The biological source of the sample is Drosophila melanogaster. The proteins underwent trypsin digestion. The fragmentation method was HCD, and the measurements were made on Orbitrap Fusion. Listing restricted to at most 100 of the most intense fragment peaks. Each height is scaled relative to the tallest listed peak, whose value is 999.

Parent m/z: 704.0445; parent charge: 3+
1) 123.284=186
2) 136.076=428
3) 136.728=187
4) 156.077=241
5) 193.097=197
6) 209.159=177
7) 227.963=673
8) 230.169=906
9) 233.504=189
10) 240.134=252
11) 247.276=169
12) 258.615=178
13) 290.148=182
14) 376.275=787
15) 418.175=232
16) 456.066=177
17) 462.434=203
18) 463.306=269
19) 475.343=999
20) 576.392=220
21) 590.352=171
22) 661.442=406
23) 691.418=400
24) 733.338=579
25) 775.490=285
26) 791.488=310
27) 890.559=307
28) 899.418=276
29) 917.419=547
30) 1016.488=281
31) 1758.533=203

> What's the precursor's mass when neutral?
Result 2109.112 Da; calc: (m/z − 1.00728) × 3.

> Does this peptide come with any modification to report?
Yes, the peptide has a TMT 6/10/11-plex tag on the N-terminus and a TMT 6/10/11-plex tag on K15.

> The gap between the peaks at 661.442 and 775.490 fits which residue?
gap=114.048; residue=asparagine (N); residue mass=114.043

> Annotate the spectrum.
376.275 y1
475.343 y2
661.442 y4
775.490 y5
733.338 b4
917.419 b6
1016.488 b7
899.418 b6-18
136.076 immonium Y
230.169 intact tag

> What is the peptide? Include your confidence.
(tmt)-ENMEPSVVGYNSVVK(tmt)
Reliability: 0.99

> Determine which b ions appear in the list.
b4, b6 and b7.